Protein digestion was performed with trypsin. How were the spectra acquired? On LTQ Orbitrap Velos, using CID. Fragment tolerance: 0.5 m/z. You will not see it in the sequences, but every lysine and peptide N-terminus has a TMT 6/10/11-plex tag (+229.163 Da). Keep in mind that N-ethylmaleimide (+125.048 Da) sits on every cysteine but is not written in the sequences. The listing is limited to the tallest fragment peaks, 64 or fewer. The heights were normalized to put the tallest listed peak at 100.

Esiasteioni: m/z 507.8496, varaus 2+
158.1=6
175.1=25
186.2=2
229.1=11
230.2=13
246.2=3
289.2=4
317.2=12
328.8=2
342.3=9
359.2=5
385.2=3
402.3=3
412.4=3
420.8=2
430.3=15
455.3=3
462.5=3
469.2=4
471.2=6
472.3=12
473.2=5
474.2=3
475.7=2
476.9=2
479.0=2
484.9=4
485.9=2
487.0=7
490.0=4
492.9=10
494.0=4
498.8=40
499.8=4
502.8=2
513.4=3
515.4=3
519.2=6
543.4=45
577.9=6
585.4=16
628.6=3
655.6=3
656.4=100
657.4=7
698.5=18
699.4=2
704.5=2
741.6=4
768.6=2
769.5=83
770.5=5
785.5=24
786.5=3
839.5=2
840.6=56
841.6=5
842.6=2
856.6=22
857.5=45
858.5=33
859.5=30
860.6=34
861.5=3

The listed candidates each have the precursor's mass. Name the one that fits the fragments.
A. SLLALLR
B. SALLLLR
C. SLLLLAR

C; SLLLLAR.

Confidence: 99%
Labelled peaks: 175.1 y1; 246.2 y2; 359.2 y3; 472.3 y4; 585.4 y5; 698.5 y6; 317.2 b1; 430.3 b2; 543.4 b3; 656.4 b4; 769.5 b5; 840.6 b6; 158.1 y1-NH3; 229.1 y2-NH3; 342.3 y3-NH3; 455.3 y4-NH3; 412.4 b2-H2O; 289.2 a1; 402.3 a2; 515.4 a3; 741.6 a5; 498.8 precursor-H2O(2+); 473.2 y4 iso1; 657.4 b4 iso1; 699.4 y6 iso1; 770.5 b5 iso1; 841.6 b6 iso1